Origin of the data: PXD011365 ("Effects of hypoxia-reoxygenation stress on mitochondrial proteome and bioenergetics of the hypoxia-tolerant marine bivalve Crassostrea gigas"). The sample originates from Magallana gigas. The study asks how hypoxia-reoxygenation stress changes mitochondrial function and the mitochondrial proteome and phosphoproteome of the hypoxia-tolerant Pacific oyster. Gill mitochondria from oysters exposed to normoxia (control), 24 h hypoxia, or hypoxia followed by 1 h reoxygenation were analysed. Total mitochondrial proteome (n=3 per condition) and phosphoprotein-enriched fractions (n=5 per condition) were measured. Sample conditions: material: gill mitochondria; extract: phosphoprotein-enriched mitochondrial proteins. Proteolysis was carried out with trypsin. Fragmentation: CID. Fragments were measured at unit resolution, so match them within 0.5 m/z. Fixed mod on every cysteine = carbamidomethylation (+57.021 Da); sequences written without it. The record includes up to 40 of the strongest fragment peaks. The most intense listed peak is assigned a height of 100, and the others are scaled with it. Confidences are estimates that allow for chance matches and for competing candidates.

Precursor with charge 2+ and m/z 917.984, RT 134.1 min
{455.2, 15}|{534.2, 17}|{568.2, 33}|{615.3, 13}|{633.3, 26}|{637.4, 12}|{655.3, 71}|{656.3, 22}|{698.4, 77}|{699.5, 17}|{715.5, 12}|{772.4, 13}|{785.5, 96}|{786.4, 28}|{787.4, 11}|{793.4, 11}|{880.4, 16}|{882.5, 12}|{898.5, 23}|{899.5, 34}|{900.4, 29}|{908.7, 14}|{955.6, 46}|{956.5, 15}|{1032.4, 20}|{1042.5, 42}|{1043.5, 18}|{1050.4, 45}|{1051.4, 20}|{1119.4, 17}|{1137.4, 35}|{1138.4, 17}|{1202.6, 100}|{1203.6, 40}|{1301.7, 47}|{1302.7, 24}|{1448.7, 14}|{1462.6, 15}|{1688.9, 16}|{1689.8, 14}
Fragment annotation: 698.4: y6, 785.5: y7, 898.5: y8, 955.6: y9, 1042.5: y10, 1202.6: y11, 1301.7: y12, 1448.7: y13, 882.5: y16++, 534.2: b5, 633.3: b6, 793.4: b7, 880.4: b8, 1050.4: b10, 1137.4: b11, 1462.6: b14, 1688.9: b16, 455.2: y4-NH3, 772.4: y14-H2O++, 615.3: b6-H2O, 1032.4: b10-H2O, 1119.4: b11-H2O, 699.5: y6 isotope, 786.4: y7 isotope, 956.5: y9 isotope, 1043.5: y10 isotope, 1051.4: b10 isotope, 1138.4: b11 isotope, 1203.6: y11 isotope, 1302.7: y12 isotope, 1689.8: b16 isotope
Interpretation: ASDLFVCSGLSPEVLLK
Match probability: 99%
Modifications: only the fixed ones
Share of listed intensity explained: 79%
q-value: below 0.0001